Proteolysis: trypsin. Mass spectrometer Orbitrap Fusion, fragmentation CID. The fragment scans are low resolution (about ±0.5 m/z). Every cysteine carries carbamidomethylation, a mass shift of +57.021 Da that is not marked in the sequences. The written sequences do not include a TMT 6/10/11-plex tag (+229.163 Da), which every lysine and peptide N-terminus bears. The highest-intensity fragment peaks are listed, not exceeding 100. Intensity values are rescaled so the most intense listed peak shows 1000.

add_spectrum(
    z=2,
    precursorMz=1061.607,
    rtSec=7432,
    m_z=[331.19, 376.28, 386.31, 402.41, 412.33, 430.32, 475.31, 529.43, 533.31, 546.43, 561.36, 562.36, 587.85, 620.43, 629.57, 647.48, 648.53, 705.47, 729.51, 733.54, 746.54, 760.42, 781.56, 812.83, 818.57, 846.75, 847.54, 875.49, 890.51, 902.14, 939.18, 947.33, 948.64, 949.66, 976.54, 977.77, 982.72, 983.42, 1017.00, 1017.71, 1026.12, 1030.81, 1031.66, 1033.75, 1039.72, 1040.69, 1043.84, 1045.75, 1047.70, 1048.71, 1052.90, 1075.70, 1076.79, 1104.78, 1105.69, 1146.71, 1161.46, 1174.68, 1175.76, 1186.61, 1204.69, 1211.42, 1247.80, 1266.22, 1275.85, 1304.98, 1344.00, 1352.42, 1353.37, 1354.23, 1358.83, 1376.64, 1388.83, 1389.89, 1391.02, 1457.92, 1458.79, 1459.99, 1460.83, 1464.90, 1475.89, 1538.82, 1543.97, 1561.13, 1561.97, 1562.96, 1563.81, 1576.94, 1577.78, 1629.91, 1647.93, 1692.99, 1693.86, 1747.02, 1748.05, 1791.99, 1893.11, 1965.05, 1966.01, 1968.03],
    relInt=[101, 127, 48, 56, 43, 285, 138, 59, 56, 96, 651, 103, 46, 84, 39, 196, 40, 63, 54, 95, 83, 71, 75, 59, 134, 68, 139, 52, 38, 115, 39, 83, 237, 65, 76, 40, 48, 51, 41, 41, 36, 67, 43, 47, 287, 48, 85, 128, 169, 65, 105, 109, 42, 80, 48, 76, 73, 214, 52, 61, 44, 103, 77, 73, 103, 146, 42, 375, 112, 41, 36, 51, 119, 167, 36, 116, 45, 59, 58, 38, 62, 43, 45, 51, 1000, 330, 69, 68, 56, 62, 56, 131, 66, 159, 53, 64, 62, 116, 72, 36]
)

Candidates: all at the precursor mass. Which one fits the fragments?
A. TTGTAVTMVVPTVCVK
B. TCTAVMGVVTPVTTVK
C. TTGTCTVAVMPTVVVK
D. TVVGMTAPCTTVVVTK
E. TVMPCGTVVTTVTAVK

E, TVMPCGTVVTTVTAVK.

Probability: 99%
Fragment matches:
376.28: y1 +K
475.31: y2 +V
546.43: y3 +A
647.48: y4 +T
746.54: y5 +V
847.54: y6 +T
948.64: y7 +T
1047.70: y8 +V
1247.80: y10 +TV
1304.98: y11 +G
1464.90: y12 +C
1561.97: y13 +P
781.56: y13^2
1692.99: y14 +M
1791.99: y15 +V
331.19: b1 +T
430.32: b2 +V
561.36: b3 +M
818.57: b5 +PC
875.49: b6 +G
976.54: b7 +T
1075.70: b8 +V
1174.68: b9 +V
1275.85: b10 +T
1376.64: b11 +T
1475.89: b12 +V
1576.94: b13 +T
1647.93: b14 +A
1747.02: b15 +V
529.43: y3-NH3
729.51: y5-NH3
1543.97: y13-H2O
412.33: b2-H2O
1358.83: b11-H2O
1457.92: b12-H2O
1629.91: b14-H2O
402.41: a2
533.31: a3
1052.90: precursor-H2O^2
562.36: b3 13C
648.53: y4 13C
949.66: y7 13C
1048.71: y8 13C
1076.79: b8 13C
1175.76: b9 13C
1458.79: b12-H2O 13C
1562.96: y13 13C
1577.78: b13 13C
1693.86: y14 13C
1748.05: b15 13C